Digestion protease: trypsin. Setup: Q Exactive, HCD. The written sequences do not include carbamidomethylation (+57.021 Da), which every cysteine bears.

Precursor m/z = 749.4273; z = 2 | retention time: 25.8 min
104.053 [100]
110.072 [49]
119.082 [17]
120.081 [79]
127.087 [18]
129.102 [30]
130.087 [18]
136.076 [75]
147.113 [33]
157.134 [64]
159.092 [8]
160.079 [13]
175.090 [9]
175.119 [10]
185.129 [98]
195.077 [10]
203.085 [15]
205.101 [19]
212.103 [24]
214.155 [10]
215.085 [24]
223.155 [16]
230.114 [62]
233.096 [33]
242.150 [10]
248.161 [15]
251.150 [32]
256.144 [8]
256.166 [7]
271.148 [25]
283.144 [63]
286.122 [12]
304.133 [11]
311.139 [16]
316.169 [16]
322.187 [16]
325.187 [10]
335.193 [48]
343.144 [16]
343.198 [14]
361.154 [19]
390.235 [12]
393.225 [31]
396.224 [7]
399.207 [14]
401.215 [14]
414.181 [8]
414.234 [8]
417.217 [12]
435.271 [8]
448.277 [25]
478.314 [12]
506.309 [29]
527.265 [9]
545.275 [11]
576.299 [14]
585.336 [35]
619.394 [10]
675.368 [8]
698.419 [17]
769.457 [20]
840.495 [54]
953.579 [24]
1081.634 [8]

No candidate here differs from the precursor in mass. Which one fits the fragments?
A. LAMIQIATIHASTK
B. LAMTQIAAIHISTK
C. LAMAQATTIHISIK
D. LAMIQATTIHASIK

LAMTQIAAIHISTK, option B. The matched b and y ions number 5 for A, 14 for B, 3 for C and 4 for D.

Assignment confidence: 99%
What each peak is:
- M immonium, 104.053
- H immonium, 110.072
- y(1)-H2O, 129.102
- y(1)-NH3, 130.087
- y(1), 147.113
- a(2), 157.134
- internal AM-CO, 175.090
- b(2), 185.129
- internal AM, 203.085
- internal MT-CO, 205.101
- internal TQ-H2O, 212.103
- internal QI-CO, 214.155
- internal MT-H2O, 215.085
- internal IH-CO, 223.155
- internal TQ, 230.114
- internal MT, 233.096
- internal QI, 242.150
- y(2), 248.161
- internal IH, 251.150
- internal IAA, 256.166
- internal AMT-H2O, 286.122
- internal AMT, 304.133
- b(3), 316.169
- internal AIH, 322.187
- internal TQI-H2O, 325.187
- y(3), 335.193
- internal MTQ-H2O, 343.144
- internal TQI, 343.198
- internal MTQ, 361.154
- internal AAIH, 393.225
- b(4)-H2O, 399.207
- internal TQIA, 414.234
- b(4), 417.217
- internal AIHI, 435.271
- y(4), 448.277
- b(5)-H2O, 527.265
- b(5), 545.275
- y(5), 585.336
- y(6), 698.419
- y(7), 769.457
- y(8), 840.495
- y(9), 953.579
- y(10), 1081.634